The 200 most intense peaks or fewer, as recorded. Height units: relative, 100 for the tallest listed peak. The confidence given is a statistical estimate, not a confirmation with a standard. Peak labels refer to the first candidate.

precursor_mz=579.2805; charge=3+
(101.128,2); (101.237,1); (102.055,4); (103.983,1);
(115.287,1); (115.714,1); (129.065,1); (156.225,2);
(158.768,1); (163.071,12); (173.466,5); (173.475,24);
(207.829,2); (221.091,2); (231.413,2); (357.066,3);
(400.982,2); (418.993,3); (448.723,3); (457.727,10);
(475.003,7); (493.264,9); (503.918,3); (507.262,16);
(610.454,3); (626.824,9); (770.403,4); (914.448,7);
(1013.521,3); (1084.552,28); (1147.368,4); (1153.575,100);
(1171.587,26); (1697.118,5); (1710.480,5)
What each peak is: 163.071 y(2), 770.403 b(6), 914.448 b(8), 457.727 b(8) 2+, 1013.521 b(9), 507.262 b(9) 2+, 1084.552 b(10), 1171.587 b(11), 448.723 b(8)-H2O 2+, 1153.575 b(11)-H2O, 626.824 b(12)-H2O 2+, 102.055 imm. E
Leading candidate: DLRHTFSGVASVESSSG [good]
PTMs: none; Chemical formula: C72H114N22O28; Theoretical neutral mass: 1734.8173 Da; Explained intensity: 71%; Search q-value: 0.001; Protein match: Alpha-2-HS-glycoprotein (AHSG, P12763); Residues: 310-326

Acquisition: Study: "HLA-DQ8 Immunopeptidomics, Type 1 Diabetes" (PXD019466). Sampled organism(s): Homo sapiens. Experimental condition: material: B lymphoblastoid cells (EBV-transformed), HLA-DQ8 immunopurified peptides; extract: anti-HLA-DQ immunoaffinity, acid elution. Enzyme field: none; sample not digested. Acquisition instrument: Orbitrap Fusion.